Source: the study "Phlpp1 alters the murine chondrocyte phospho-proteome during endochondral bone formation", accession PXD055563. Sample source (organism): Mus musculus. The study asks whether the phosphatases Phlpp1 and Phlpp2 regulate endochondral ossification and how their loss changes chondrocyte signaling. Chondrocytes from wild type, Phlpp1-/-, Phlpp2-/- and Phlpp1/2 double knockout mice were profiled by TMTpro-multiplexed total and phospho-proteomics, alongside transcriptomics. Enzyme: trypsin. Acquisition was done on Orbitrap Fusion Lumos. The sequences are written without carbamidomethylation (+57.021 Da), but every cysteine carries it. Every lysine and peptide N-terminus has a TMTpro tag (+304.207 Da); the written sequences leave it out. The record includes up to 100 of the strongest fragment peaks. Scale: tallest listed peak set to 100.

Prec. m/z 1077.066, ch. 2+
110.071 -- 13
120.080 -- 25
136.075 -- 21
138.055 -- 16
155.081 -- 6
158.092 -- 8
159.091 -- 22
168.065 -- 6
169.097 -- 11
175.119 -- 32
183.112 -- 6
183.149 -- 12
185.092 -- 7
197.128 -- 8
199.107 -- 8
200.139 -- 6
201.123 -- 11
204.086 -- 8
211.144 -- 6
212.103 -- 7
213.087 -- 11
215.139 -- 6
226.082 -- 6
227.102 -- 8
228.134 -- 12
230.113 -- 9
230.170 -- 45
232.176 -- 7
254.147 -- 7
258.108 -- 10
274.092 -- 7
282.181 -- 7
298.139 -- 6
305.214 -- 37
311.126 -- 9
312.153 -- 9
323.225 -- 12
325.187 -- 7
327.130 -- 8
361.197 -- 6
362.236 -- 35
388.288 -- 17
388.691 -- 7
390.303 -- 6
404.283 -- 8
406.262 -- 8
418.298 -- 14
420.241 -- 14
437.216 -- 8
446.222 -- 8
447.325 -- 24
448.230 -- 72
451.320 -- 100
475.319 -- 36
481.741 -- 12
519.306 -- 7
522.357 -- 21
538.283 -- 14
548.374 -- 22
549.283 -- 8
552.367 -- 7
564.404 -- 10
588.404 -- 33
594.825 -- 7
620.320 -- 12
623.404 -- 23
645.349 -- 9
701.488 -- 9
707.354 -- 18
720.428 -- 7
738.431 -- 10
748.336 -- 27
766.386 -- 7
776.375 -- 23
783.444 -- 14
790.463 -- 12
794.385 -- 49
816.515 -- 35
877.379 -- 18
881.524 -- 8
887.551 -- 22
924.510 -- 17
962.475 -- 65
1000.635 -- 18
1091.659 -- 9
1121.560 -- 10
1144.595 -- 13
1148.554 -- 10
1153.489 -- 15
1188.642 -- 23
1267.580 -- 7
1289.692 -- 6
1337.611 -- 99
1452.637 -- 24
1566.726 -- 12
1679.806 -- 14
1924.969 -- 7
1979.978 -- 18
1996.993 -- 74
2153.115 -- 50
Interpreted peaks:
175.119 → y1 +R
361.197 → y2 +W
448.230 → y3 +S
748.336 → y6 +AND
877.379 → y7 +E
1153.489 → y9 +FE
1337.611 → y11 +AL
1452.637 → y12 +D
362.236 → b1 +G
475.319 → b2 +I
588.404 → b3 +L
701.488 → b4 +L
816.515 → b5 +D
887.551 → b6 +A
1000.635 → b7 +L
158.092 → y1-17
447.325 → a2
2153.115 → prec
120.080 → immonium F
159.091 → immonium W
305.214 → whole tag
ID: GILLDALFEEANDSWR
Reliability: 0.99
Mods: only the fixed ones
Elemental formula: C91[13C]7H150N22[15N]2O30
Calculated mass: 2152.1125 Da
Cleavages seen: 12 of 15
From protein: Fatty acid synthase (Fasn, P19096)
Species: Mus musculus
Precursor neutral mass: 2152.117 Da
Peptide ends: one end was not made by the enzyme
Stretches of unproven order: F8-E9, A11-D13